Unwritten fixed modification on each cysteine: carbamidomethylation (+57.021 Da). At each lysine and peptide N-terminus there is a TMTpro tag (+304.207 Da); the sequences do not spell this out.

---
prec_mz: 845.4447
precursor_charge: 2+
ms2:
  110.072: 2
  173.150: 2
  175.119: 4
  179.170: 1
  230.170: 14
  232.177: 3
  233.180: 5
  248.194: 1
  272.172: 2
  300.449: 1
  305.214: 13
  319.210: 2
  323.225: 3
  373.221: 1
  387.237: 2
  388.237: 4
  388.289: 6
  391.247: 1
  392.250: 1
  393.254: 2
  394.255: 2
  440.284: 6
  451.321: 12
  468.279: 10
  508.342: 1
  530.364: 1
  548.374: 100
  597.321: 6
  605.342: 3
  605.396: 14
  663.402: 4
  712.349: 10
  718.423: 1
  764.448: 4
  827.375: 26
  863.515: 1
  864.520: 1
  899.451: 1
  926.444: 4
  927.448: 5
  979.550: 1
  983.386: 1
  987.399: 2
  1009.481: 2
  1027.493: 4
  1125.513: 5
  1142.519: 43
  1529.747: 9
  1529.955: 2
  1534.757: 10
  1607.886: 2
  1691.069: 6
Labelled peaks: y1+ at 451.321, y2+ at 548.374, y3+ at 663.402, y4+ at 764.448, y5+ at 863.515, b1+ at 468.279, b2+ at 597.321, b3+ at 712.349, b4+ at 827.375, b5+ at 926.444, b6+ at 1027.493, b7+ at 1142.519, y2-H2O+ at 530.364, b6-H2O+ at 1009.481, a1+ at 440.284, intact tag at 305.214, y5+ isotope at 864.520
Proposed peptides:
1. YEDDVTDPK, 99%
Theoretical neutral mass: 1688.8754 Da
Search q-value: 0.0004
Organism: Homo sapiens
Residues whose order the peaks leave open: none

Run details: The sample is from Homo sapiens. Protein cleavage by trypsin. Recorded on Q Exactive HF-X. Processing: isotope clusters collapsed and converted to charge 1; other peaks left as measured.